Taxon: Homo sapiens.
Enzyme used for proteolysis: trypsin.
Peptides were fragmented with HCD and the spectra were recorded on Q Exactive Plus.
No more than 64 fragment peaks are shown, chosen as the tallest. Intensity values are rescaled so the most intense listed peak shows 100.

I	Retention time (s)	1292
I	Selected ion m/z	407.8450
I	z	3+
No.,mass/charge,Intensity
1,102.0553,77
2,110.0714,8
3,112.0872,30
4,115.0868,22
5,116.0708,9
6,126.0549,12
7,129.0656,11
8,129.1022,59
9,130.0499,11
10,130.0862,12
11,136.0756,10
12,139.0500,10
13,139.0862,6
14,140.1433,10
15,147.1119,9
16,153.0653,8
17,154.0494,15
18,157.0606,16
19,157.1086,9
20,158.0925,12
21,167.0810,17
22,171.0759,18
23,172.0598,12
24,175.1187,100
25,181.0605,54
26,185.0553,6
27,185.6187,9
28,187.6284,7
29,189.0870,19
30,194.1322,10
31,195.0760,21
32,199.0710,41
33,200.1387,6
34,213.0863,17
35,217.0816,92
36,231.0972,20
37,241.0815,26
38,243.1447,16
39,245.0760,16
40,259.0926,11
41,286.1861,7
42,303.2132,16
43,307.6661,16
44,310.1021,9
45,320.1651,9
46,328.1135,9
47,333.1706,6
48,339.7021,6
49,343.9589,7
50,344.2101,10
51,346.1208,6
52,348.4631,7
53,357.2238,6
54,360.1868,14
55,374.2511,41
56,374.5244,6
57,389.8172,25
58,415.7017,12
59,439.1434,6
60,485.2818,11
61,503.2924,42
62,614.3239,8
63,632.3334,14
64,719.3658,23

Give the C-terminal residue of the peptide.
Residue: arginine (R).

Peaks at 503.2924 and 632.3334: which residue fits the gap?
Peak-to-peak difference 129.0410; matches glutamate (E), residue mass 129.0426.

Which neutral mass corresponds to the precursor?
It is 1220.513 Da, since (m/z − 1.00728) × 3 gives that value.

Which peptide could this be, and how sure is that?
1. DEEESEEAKR - confident, 99%

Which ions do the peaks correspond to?
  102.0553 imm(E)
  112.0872 imm(R-NH3)
  157.1086 y1-H2O
  158.0925 y1-NH3
  175.1187 y1
  187.6284 y3^2
  217.0816 a2
  243.1447 y4-H2O^2
  245.0760 b2
  286.1861 y2-NH3
  303.2132 y2
  307.6661 y5-H2O^2
  346.1208 a3
  357.2238 y3-NH3
  360.1868 y6^2
  374.2511 y3
  415.7017 y7-H2O^2
  485.2818 y4-H2O
  503.2924 y4
  614.3239 y5-H2O
  632.3334 y5
  719.3658 y6

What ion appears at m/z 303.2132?
That peak, m/z 303.2132, is y2: the last 2 residues (KR), charge 1+.

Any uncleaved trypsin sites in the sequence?
1 missed: after K9.

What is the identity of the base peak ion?
The signal at m/z 175.1187 is annotated y1: the last residue (R), charge 1+.